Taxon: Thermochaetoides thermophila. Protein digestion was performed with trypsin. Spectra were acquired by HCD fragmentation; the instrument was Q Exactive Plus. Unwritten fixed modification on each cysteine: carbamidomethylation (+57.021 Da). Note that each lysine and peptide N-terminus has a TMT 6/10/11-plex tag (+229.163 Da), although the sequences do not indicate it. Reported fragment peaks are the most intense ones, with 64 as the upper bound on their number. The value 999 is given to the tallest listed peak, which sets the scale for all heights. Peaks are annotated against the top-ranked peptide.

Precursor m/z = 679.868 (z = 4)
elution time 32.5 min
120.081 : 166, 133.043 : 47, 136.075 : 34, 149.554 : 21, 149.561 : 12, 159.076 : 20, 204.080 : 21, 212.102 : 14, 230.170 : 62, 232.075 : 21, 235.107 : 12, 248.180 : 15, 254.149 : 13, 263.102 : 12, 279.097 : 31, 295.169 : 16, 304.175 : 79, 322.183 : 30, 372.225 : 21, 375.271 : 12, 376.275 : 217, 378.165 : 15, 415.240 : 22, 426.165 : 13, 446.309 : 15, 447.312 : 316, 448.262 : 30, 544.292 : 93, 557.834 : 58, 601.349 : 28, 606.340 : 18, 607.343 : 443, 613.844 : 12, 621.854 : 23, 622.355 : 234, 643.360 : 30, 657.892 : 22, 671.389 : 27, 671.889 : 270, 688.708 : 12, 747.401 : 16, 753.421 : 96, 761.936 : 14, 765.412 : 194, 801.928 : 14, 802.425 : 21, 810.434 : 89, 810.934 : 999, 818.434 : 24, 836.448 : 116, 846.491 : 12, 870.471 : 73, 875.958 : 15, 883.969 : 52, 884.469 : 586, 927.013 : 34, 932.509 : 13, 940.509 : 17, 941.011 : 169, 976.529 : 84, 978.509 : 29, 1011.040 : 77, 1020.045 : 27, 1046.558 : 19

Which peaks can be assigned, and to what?
376.275 = y(1) +K; 447.312 = y(2) +A; 607.343 = y(3) +C; 304.175 = y(3)++; 765.412 = y(5) +SA; 836.448 = y(6) +A; 544.292 = b(3) +ANE; 643.360 = b(4) +V; 557.834 = b(6)++ +NK; 622.355 = b(7)++ +E; 671.889 = b(8)++ +V; 753.421 = b(9)++ +Y; 810.934 = b(10)++ +D; 884.469 = b(11)++ +F; 941.011 = b(12)++ +L; 976.529 = b(13)++ +A; 1020.045 = b(14)++ +S; 747.401 = y(5)-H2O; 818.434 = y(6)-H2O; 932.509 = y(7)-NH3; 613.844 = b(7)-NH3++; 801.928 = b(10)-H2O++; 802.425 = b(10)-NH3++; 875.958 = b(11)-NH3++; 1011.040 = b(14)-H2O++; 1046.558 = b(15)-H2O++; 159.076 = internal AS; 204.080 = internal AC-CO; 232.075 = internal AC; 235.107 = internal DF-CO; 263.102 = internal DF; 279.097 = internal YD; 378.165 = internal VYD; 426.165 = internal YDF; 601.349 = internal NKE; 120.081 = Imm-F; 133.043 = Imm-C(cam); 136.075 = Imm-Y; 230.170 = intact tag

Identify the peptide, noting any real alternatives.
ANEVNKEVYDFLASACAK (prob. 99%)

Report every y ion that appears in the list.
y1, y2, y3, y5 and y6.

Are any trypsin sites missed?
1 left uncut: after K6.